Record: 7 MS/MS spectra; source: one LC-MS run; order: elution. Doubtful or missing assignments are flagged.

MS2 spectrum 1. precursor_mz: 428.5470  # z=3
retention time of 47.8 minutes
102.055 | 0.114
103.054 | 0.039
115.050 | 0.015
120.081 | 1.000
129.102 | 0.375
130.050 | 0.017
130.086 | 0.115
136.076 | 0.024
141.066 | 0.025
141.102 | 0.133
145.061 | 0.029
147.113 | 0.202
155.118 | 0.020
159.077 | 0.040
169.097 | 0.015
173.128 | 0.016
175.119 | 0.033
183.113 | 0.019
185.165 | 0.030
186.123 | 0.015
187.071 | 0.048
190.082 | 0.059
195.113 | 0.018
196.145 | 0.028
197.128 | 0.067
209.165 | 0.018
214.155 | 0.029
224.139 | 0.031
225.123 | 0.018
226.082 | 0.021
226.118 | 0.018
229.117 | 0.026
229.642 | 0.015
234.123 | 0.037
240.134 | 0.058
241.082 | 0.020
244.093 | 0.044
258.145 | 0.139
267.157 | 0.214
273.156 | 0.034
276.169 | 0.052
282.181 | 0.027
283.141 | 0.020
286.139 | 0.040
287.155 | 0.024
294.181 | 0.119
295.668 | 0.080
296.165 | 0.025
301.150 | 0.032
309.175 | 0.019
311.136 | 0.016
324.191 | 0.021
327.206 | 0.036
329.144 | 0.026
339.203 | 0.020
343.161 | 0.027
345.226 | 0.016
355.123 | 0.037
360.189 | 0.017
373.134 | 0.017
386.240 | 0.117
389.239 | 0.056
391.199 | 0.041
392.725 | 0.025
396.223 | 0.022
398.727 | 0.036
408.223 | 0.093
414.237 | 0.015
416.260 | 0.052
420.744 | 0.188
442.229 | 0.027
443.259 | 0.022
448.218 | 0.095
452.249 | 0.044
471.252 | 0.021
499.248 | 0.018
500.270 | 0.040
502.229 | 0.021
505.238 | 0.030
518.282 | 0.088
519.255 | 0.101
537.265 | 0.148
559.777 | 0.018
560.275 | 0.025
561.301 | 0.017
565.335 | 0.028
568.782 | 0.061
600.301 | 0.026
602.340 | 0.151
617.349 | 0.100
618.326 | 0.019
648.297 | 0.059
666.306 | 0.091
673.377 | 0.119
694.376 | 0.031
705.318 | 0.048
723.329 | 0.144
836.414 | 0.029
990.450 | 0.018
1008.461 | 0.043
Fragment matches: 147.113: y1, 294.181: y2, 408.223: y3, 537.265: y4, 666.306: y5, 723.329: y6, 836.414: y7, 1008.461: y8, 568.782: y9++, 276.169: b2, 448.218: b3, 561.301: b4, 618.326: b5, 990.450: b8, 129.102: y1-H2O, 130.086: y1-NH3, 391.199: y3-NH3, 519.255: y4-H2O, 648.297: y5-H2O, 705.318: y6-H2O, 559.777: y9-H2O++, 301.150: b5-NH3++, 159.077: internal GE-CO, 187.071: internal GE, 226.082: internal EN-H2O, 244.093: internal EN, 258.145: internal D(+57.02)L-CO, 286.139: internal D(+57.02)L, 343.161: internal D(+57.02)LG, 355.123: internal EEN-H2O, 373.134: internal EEN, 414.237: internal KD(+57.02)L, 471.252: internal KD(+57.02)LG, 102.055: imm. E, 120.081: imm. F, 560.275: y9-H2O++ isotope
Call: FKD(+57.02)LGEENFK
Probability: 85%
Not ruled out: nothing close

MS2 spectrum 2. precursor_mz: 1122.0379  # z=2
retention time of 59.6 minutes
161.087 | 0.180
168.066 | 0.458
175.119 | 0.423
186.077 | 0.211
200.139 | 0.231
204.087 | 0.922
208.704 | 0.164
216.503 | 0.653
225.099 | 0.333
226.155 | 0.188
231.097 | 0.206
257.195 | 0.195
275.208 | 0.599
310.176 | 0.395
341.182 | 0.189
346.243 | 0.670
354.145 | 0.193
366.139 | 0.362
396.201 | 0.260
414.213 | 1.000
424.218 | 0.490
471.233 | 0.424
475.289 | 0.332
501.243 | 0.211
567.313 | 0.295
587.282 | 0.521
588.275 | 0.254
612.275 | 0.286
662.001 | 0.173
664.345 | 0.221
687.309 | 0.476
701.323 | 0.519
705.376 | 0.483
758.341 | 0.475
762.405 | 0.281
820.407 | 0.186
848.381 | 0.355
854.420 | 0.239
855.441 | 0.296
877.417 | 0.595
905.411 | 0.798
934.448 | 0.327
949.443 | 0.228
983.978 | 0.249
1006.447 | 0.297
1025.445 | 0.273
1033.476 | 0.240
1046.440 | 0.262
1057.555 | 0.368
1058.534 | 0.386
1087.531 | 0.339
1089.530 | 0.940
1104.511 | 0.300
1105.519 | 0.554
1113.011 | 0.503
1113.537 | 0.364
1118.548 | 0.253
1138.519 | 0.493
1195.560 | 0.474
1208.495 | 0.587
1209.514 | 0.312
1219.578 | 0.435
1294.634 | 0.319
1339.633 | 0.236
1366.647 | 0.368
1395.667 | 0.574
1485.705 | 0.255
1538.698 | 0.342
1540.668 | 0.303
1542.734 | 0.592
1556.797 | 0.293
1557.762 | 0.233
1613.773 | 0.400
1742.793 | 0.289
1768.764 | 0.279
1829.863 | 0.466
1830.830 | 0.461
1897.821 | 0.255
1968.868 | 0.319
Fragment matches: no ion series assigned
Call: unidentified

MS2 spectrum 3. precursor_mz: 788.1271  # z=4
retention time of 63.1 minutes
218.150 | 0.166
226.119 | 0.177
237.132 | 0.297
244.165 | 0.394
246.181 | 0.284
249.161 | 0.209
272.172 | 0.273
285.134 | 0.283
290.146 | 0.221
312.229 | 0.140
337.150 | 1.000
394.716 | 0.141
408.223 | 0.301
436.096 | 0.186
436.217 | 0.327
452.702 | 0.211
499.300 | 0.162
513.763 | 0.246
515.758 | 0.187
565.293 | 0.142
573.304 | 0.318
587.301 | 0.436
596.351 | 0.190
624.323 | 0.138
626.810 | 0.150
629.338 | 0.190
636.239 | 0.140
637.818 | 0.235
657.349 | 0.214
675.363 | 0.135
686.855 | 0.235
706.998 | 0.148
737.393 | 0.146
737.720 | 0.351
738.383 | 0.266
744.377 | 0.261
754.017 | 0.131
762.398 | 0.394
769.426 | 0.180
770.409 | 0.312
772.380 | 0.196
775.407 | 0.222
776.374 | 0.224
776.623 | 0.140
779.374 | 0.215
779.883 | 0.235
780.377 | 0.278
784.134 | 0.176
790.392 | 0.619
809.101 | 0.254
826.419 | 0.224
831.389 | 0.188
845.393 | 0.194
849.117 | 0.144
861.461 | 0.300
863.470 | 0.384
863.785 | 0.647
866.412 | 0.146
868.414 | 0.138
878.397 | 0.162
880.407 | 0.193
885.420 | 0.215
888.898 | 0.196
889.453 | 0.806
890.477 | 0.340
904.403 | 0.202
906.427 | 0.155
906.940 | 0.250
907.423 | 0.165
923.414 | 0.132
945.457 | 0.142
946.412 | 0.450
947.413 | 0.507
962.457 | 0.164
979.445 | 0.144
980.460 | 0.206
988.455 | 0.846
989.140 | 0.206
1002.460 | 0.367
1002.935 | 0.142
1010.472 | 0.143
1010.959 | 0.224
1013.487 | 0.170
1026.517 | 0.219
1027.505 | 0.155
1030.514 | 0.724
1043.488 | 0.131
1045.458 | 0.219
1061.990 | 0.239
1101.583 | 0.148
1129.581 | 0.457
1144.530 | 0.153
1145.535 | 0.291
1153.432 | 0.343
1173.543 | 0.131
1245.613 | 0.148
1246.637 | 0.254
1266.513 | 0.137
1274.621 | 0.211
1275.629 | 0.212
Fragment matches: 246.181: y2, 890.477: y8, 1010.959: y17++, 657.349: b5, 1030.514: b8, 515.758: b8++, 1129.581: b9, 565.293: b9++, 629.338: b10++, 686.855: b11++, 866.412: b14++, 988.455: b16++, 1061.990: b17++, 754.017: b18+++, 880.407: y15-H2O++, 1002.460: y17-NH3++, 1013.487: b8-NH3, 979.445: b16-H2O++, 1101.583: a9
Call: GKWERPFEVKDTEEEDFHVDQ(+0.98)VTTVK
Probability: 45%
Not ruled out: GKWERPFEVKDTEEEDFHVDQVTTVK isolated at M+1 - 10%
Deamidation and a 13C precursor both add about 1 Da.

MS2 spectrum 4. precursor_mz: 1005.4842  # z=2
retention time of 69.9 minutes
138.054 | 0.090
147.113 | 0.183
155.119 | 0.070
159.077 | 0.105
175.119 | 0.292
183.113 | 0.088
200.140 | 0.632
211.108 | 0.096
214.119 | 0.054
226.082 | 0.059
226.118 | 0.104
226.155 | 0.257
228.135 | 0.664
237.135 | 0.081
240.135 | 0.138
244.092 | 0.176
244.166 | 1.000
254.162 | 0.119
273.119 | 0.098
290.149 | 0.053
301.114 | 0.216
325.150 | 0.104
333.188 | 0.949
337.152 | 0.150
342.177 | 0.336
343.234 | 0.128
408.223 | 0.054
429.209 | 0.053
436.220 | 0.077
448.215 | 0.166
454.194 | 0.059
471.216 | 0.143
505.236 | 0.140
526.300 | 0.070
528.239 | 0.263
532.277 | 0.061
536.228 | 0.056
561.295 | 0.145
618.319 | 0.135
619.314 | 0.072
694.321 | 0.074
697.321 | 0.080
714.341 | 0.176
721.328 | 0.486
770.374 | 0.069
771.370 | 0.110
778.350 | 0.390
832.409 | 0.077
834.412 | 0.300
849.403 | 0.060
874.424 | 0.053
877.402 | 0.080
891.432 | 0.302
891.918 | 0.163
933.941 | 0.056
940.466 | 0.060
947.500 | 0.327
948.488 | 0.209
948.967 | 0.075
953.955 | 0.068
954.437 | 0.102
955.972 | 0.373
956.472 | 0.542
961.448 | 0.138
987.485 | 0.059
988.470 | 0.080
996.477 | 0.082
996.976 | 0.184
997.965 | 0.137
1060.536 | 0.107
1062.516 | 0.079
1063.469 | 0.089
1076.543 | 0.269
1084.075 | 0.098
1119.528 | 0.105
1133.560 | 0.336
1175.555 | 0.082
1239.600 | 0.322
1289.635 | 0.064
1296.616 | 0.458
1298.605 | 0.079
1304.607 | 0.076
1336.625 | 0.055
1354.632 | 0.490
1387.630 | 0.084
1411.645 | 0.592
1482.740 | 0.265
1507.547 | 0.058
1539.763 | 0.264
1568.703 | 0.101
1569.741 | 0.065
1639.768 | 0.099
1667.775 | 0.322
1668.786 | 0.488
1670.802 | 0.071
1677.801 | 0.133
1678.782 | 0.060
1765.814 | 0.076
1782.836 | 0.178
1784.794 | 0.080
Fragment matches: 175.119: y1, 333.188: y3, 448.215: y4, 561.295: y5, 721.328: y6, 834.412: y7, 947.500: y8, 1133.560: y9, 1296.616: y10, 1411.645: y11, 1539.763: y12, 770.374: y12++, 1668.786: y13, 1782.836: y14, 891.918: y14++, 228.135: b2, 342.177: b3, 471.216: b4, 714.341: b6, 877.402: b7, 1063.469: b8, 1289.635: b10, 1765.814: y14-NH3, 211.108: b2-NH3, 325.150: b3-NH3, 454.194: b4-NH3, 697.321: b6-NH3, 200.140: a2, 849.403: a7, 996.477: precursor-H2O++, 996.976: precursor-NH3++, 159.077: internal GT, 226.082: internal NE-H2O, 244.092: internal NE
Call: NLNEKDYE(+57.02)LLC(+57.02)LDGTR
Probability: 75%
Not ruled out: nothing close

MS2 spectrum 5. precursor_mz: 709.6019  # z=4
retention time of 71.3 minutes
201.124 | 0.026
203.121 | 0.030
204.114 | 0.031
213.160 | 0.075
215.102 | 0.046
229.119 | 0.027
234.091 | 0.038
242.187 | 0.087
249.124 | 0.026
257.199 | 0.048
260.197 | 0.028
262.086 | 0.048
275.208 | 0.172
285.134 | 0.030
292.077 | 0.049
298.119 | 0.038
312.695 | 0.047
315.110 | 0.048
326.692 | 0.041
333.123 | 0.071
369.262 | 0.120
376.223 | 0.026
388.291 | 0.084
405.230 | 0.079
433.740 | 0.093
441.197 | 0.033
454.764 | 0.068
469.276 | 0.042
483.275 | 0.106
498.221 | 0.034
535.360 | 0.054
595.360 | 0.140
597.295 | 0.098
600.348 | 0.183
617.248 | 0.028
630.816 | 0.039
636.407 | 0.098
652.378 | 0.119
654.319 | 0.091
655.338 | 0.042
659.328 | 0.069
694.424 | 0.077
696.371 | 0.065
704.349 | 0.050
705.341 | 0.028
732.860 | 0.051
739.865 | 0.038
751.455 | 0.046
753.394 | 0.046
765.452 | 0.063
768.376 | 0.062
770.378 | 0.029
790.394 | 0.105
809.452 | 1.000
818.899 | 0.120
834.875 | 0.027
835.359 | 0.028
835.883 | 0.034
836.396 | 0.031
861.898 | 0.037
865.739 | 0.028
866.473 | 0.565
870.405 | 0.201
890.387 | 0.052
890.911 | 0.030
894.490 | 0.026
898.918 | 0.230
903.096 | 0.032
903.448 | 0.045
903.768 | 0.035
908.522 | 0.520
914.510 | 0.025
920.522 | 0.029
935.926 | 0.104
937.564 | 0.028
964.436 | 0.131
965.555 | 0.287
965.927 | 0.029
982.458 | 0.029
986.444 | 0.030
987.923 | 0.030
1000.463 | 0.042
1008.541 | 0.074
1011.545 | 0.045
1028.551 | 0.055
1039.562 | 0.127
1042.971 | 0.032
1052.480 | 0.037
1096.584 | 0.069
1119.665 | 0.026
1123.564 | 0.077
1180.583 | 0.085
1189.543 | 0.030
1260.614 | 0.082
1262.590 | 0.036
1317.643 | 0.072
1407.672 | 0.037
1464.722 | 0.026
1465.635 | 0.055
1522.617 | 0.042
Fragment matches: 275.208: y2, 388.291: y3, 535.360: y4, 636.407: y5, 765.452: y6, 894.490: y7, 1008.541: y8, 1123.564: y9, 1317.643: y10, 659.328: y10++, 1464.722: y11, 732.860: y11++, 768.376: y12++, 818.899: y13++, 898.918: y14++, 964.436: y15++, 213.160: b2, 369.262: b3, 595.360: b5, 694.424: b6, 809.452: b7, 405.230: b7++, 908.522: b8, 454.764: b8++, 1039.562: b9, 257.199: y2-H2O, 705.341: precursor-NH3++++, 201.124: internal EV-CO, 215.102: internal VD, 229.119: internal EV, 234.091: internal C(+57.02)T-CO, 242.187: internal LK, 249.124: internal TF, 262.086: internal C(+57.02)T, 292.077: internal MC(+57.02), 315.110: internal C(+57.02)TA-H2O, 333.123: internal C(+57.02)TA, 441.197: internal PEVD
Call: LVRPEVDVMC(+57.02)TAFH(+57.02)DNEETFLKK
Probability: 50%
Not ruled out: LVRPEVDVMC(+57.02)TAFHD(+57.02)NEETFLKK - 20%
These differ only in where the modification sits.

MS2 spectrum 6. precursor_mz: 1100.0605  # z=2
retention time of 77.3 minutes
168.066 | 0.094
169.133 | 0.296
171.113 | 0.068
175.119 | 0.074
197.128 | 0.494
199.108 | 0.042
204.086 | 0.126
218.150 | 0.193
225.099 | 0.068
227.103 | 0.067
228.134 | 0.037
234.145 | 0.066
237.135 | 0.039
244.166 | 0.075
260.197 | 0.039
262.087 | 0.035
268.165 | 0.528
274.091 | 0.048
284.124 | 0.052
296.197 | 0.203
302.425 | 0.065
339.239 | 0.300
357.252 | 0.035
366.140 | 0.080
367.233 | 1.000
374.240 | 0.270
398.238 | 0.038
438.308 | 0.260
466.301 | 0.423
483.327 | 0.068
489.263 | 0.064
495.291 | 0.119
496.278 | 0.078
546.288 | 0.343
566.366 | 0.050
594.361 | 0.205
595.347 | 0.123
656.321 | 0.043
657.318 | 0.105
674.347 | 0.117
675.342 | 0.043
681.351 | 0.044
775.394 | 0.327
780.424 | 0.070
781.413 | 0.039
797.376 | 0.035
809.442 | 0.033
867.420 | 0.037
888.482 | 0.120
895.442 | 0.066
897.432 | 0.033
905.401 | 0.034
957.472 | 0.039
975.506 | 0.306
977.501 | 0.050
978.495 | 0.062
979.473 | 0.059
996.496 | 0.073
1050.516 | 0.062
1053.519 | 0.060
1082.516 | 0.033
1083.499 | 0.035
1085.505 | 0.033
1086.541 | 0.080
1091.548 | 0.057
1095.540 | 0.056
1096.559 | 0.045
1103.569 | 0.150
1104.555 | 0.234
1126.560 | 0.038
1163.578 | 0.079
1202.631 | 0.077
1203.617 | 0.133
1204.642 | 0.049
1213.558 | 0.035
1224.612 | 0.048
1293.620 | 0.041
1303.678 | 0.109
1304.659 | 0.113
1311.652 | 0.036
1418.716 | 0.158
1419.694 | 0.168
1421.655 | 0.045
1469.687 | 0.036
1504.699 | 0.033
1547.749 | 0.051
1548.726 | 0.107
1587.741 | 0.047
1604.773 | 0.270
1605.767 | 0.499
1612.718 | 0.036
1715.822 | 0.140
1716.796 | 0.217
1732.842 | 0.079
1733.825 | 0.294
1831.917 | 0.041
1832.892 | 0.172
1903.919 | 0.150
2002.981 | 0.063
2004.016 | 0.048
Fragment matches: 218.150: y2, 374.240: y4, 489.263: y5, 546.288: y6, 674.347: y7, 775.394: y8, 888.482: y9, 975.506: y10, 1104.555: y11, 1203.617: y12, 1304.659: y13, 1419.694: y14, 1548.726: y15, 1605.767: y16, 1733.825: y17, 867.420: y17++, 1832.892: y18, 1903.919: y19, 2002.981: y20, 1050.516: y21++, 197.128: b2, 296.197: b3, 367.233: b4, 466.301: b5, 594.361: b6, 780.424: b8, 895.442: b9, 996.496: b10, 1224.612: b12, 1311.652: b13, 657.318: y7-NH3, 1086.541: y11-H2O, 1587.741: y16-H2O, 1715.822: y17-H2O, 1716.796: y17-NH3, 978.495: b10-H2O, 979.473: b10-NH3, 1293.620: b13-H2O, 169.133: a2, 339.239: a4, 438.308: a5, 566.366: a6, 1091.548: precursor-NH3++, 171.113: internal VA, 228.134: internal VQ, 268.165: internal PVA, 398.238: internal VAVQ, 495.291: internal PVAVQ
Call: VPVAVQGEDTVQ(+0.98)SLTQGDGVAK
Probability: 85%
Not ruled out: nothing close

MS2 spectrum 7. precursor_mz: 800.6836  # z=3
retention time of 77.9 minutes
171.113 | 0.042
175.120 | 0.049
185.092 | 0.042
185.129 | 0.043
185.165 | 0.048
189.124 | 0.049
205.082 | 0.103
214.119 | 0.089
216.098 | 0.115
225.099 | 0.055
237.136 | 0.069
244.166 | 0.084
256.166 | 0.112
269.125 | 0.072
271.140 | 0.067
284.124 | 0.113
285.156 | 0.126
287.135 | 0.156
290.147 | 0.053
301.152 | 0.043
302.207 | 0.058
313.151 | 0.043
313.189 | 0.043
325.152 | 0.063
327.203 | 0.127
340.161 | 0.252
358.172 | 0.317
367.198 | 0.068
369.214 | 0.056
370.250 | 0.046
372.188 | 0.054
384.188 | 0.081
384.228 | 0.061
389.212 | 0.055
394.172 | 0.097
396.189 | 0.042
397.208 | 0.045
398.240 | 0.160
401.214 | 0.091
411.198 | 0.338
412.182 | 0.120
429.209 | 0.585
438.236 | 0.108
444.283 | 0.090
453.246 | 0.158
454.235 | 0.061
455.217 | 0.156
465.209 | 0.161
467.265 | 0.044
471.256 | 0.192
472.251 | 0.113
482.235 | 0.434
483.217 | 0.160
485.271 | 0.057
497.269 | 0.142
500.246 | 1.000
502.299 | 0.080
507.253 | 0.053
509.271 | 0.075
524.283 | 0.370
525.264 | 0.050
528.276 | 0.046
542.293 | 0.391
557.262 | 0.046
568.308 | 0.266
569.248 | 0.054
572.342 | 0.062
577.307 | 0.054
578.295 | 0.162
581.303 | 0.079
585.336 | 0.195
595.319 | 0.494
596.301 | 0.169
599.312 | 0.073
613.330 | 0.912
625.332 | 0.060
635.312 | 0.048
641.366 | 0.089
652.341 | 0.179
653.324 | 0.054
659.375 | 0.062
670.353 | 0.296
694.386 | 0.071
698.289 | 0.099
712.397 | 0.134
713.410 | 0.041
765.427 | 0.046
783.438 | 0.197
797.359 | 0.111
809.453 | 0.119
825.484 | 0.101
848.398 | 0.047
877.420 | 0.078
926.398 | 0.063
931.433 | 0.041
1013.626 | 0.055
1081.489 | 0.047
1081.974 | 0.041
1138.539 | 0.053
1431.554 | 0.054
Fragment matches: 205.082: y2, 225.099: b2, 569.248: b5, 698.289: b6, 797.359: b7, 926.398: b8, 1431.554: b12
Call: SHC(+57.02)IAEVENDEM(+15.99)PADLPSLAAD
Probability: 55%
Not ruled out: nothing close

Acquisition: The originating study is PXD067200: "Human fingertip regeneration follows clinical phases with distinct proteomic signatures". Source species: Homo sapiens. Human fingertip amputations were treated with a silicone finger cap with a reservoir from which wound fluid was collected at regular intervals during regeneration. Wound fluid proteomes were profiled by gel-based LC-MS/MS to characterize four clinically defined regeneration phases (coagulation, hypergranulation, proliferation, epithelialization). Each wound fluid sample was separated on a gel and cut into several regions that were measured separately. Wound fluid proteins separated by gel; gel regions excised, reduced, alkylated, in-gel trypsin digested; retention time peptide standards spiked; nano-LC with trap column, 90 min gradient; Q Exactive HF data-dependent acquisition, label-free. Recorded for this sample: material: wound fluid; clinical group: fingertip amputation wound; treatment: silicone finger cap. Protease: trypsin. Instrument of acquisition: Q Exactive HF.